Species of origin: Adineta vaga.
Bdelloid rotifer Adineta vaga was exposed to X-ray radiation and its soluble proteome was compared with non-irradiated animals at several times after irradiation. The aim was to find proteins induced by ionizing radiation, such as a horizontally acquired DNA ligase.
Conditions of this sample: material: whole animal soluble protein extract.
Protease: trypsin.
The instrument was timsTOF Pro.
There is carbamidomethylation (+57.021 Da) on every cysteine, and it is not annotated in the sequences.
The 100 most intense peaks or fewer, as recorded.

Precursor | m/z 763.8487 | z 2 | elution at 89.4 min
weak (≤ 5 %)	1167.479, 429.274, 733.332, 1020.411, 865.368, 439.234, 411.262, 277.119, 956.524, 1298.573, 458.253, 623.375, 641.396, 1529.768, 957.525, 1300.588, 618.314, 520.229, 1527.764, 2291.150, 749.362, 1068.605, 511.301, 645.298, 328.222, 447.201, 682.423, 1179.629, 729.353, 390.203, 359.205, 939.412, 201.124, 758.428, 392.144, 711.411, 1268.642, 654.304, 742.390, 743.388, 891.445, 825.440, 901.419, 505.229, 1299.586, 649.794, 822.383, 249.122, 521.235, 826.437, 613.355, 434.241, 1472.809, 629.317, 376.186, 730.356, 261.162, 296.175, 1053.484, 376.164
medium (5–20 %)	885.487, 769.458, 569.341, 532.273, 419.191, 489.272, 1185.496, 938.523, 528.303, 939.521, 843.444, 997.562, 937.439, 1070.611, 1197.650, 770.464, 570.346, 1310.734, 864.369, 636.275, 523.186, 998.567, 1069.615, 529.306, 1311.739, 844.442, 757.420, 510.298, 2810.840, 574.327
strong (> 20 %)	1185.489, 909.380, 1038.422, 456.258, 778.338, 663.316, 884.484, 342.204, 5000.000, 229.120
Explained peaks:
419.191	y3
532.273	y4
663.316	y5
778.338	y6
909.380	y7
1038.422	y8
1185.489	y9
1298.573	y10
649.794	y10²⁺
229.120	b2
342.204	b3
489.272	b4
618.314	b5
749.362	b6
864.369	b7
645.298	y5-H2O
1020.411	y8-H2O
1167.479	y9-H2O
201.124	a2
249.122	internal-FE-CO
261.162	internal-IF
277.119	internal-FE
390.203	internal-IFE
523.186	internal-FEMD
865.368	b7 13C
1299.586	y10 13C
1300.588	y10 13C2
What it could be: {"DLIFEMDMLEDR": 0.99}
Modified residues: none; Neutral mass: 1525.683 Da; Stretches of unproven order: D1-L2, E10-R12